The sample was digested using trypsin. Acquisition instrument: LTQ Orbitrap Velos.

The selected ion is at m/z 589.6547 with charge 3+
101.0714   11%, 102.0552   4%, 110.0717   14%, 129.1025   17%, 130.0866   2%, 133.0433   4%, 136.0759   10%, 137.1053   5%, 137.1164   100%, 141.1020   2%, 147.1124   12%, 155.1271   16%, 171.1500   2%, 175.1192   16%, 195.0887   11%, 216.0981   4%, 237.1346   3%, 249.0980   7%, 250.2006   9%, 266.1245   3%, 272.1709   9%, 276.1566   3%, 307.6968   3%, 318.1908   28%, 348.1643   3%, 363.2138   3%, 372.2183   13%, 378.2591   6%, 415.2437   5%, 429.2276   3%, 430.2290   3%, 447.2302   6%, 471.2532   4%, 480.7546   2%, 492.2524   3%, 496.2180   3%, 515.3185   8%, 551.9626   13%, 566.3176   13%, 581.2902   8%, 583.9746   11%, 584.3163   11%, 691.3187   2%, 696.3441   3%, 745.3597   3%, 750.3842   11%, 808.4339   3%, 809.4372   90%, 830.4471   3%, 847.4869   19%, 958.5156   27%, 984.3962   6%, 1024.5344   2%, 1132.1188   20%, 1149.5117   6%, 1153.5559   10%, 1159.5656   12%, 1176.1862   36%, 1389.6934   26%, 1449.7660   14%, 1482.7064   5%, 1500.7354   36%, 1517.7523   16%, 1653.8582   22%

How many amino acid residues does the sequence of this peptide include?
Number of residues: 14.

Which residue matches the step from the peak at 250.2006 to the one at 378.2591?
A difference of 128.0585 is observed; it matches glutamine (Q), residue mass 128.0586.

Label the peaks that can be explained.
137.1164 y1-H2O | 809.4372 y6 | 1500.7354 y12-NH3 | 318.1908 y2 | 958.5156 b8 | 1389.6934 y11 | 1653.8582 y13 | 155.1271 y1 | 1517.7523 y12 | 110.0717 imm(H) | 1449.7660 b12 | 551.9626 y13^3 | 566.3176 y4-NH3 | 372.2183 b6^2 | 101.0714 imm(Q) | 750.3842 y12-H2O^2 | 583.9746 p-NH3^3 | 136.0759 imm(Y) | 250.2006 b2 | 515.3185 b4 | 378.2591 b3 | 447.2302 y3 | 102.0552 imm(E) | 216.0981 int(SQ) | 471.2532 b8-NH3^2 | 266.1245 int(QH) | 237.1346 int(HV) | 492.2524 int(PEK(+8)E) | 363.2138 b6-H2O^2 | 307.6968 b5^2 | 429.2276 y3-H2O | 1024.5344 y8

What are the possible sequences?
IK(+8)QHVESQPEK(+8)EYK(+8)
Confidence in the match: 99%